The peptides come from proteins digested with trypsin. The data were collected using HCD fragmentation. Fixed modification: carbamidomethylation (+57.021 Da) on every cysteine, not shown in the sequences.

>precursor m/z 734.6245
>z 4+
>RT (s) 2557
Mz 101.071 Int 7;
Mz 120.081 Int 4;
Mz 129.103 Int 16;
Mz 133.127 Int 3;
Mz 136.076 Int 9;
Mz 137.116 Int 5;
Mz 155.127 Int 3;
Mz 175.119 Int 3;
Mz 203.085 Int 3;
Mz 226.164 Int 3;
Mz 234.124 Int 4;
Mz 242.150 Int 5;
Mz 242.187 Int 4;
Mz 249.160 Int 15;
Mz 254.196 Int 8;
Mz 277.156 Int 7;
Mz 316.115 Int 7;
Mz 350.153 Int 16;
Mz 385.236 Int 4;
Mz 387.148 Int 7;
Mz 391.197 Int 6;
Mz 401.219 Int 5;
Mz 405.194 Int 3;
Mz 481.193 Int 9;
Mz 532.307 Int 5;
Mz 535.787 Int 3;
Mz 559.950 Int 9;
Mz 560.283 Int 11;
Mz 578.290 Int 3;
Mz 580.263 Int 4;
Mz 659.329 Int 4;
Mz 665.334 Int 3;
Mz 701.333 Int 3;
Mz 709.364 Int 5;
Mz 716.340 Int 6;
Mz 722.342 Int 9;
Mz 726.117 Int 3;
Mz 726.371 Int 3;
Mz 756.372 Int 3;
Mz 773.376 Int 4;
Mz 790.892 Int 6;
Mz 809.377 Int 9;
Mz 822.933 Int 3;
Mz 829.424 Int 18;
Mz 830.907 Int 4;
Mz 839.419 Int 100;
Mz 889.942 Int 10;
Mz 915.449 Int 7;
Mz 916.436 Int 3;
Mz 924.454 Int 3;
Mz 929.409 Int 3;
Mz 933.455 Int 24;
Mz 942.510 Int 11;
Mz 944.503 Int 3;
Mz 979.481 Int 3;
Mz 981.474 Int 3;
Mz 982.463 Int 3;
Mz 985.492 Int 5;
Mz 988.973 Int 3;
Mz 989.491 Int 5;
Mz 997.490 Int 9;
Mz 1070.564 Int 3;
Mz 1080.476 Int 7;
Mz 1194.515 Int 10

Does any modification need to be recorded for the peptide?
Negative.

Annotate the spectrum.
y1 +R (175.119), y5 (578.290), y7 +GS (722.342), y8 +S (809.377), y8^2 (405.194), y14^2 (709.364), y15^2 +Y (790.892), y16^2 +P (839.419), y16^3 (559.950), y17^2 +T (889.942), y18^2 +S (933.455), y19^2 +Q (997.490), b2 +LK (242.187), b6 (716.340), b7 +I (829.424), b8 +I (942.510), b9 +Q (1070.564), b9^2 (535.787), y5-H2O (560.283), y16-NH3^2 (830.907), y18-H2O^2 (924.454), y19-NH3^2 (988.973), internal-IQ (242.150), imm. Q (101.071), imm. Y (136.076)

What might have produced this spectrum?
LKQGCEIIQSTPYGRPANISGSTSSQR
Confidence: secure, 99%
Also possible: n/a

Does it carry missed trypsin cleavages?
Yes, 1; the enzyme did not cut after K2.

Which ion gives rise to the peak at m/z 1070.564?
The annotation at m/z 1070.564 is b9, which stands for the first 9 residues (LKQGCEIIQ), charge 1+.